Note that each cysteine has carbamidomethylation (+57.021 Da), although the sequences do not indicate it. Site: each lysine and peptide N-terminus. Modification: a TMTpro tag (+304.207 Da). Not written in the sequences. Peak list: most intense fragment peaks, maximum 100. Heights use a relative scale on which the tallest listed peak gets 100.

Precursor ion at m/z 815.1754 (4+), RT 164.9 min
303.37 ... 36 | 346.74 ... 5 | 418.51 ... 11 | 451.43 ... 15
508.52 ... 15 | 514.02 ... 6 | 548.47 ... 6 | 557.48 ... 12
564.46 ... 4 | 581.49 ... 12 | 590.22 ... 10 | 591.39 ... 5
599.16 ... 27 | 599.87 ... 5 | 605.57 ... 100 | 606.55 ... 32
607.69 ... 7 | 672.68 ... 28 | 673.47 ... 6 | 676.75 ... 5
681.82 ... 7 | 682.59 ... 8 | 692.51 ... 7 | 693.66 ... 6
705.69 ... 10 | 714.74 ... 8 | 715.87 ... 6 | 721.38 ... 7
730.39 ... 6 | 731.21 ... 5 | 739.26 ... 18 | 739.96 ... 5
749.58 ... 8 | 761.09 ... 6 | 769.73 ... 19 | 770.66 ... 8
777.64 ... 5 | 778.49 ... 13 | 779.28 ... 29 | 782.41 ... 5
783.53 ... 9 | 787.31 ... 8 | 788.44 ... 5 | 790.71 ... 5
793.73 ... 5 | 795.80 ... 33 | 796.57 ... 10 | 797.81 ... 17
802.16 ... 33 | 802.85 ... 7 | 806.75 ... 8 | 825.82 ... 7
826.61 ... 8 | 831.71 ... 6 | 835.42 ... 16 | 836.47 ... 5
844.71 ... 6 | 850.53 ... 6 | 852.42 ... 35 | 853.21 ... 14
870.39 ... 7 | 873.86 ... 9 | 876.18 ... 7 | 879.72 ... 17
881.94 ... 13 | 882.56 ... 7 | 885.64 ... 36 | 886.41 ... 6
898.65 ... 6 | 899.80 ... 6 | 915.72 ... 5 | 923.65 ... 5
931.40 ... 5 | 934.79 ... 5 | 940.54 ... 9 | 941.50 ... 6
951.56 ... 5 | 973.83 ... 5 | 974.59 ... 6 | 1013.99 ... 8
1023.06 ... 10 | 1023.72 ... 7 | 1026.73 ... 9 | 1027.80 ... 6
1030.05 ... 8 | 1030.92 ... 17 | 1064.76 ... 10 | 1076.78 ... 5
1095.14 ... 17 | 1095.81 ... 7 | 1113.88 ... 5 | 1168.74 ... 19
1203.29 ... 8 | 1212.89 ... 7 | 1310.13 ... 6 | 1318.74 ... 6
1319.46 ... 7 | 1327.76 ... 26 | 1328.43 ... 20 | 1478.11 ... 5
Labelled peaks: y1 +K = 451.43, y2 +G = 508.52, y3 +P = 605.57, y3 2+ = 303.37, y4 +S = 692.51, y5 +G = 749.58, y7 +SS = 923.65, y12 2+ = 778.49, y13 2+ +L = 835.42, b1 +L = 418.51, b2 +Y = 581.49, b3 +T = 682.59, b4 +T = 783.53, b5 +D = 898.65, b6 +Q = 1026.73, b7 +S = 1113.88, b11 2+ = 795.80, b12 2+ +L = 852.42, b15 2+ +QDL = 1030.05, y12-H2O 2+ = 769.73, y3 isotope = 606.55, b6 isotope = 1027.80
Putative peptide: LYTTDQSTFDILQDLEFSSGSPGK
Confidence: secure
Runners-up: -
PTMs: only the fixed ones
Calculated monoisotopic mass: 3256.6636 Da
Intensity explained: 36%
Bond coverage: 16 of 23
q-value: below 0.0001
Protein's organism: Homo sapiens
Observed mass: 3256.672 Da
Stretches of unproven order: T8-I11, Q13-L15, E16-F17

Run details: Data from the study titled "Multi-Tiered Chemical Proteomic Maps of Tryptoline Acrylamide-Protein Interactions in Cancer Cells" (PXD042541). The sample comes from Homo sapiens. Conditions of this sample: strain: Ramos; material: cells. The sample was digested using trypsin. Method used for fragmentation: CID. Fragments were measured at unit resolution, so match them within 0.5 m/z.